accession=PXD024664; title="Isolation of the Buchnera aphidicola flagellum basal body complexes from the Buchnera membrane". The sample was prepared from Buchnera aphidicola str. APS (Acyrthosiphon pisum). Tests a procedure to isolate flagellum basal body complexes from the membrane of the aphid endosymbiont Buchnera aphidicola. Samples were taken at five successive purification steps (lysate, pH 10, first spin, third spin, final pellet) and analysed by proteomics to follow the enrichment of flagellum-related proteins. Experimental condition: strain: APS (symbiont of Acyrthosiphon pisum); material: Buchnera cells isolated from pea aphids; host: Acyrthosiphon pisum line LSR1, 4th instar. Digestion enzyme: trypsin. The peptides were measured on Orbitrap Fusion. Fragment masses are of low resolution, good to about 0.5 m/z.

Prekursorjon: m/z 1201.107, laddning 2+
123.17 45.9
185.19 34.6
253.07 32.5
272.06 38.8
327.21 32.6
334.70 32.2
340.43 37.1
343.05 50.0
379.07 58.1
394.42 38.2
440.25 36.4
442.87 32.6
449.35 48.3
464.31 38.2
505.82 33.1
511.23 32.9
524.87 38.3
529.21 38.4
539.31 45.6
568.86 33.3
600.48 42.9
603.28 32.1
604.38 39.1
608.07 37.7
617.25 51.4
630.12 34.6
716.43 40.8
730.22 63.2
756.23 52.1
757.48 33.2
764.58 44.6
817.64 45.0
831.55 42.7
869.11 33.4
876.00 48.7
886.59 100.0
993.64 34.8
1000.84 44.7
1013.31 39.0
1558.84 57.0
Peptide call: IDNC[Carbamidomethyl]NILGDNTDGIGLLSDLIR, 90%
Chemical formula: C100H169N29O37S
Monoisotopic mass: 2400.1955 Da
Bonds covered: 7 of 21
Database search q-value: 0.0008
Source protein: Shikimate dehydrogenase (NADP(+)) (aroE, Q44607)
Precursor neutral mass: 2400.199 Da
Order not shown by the fragments: I1-N3, C4-N5, G8-I14, G15-L16, S18-R22
Ion assignments: 343.05 b(3), 603.28 y(5), 617.25 b(5), 716.43 y(6), 730.22 b(6), 886.59 y(8), 1558.84 y(15)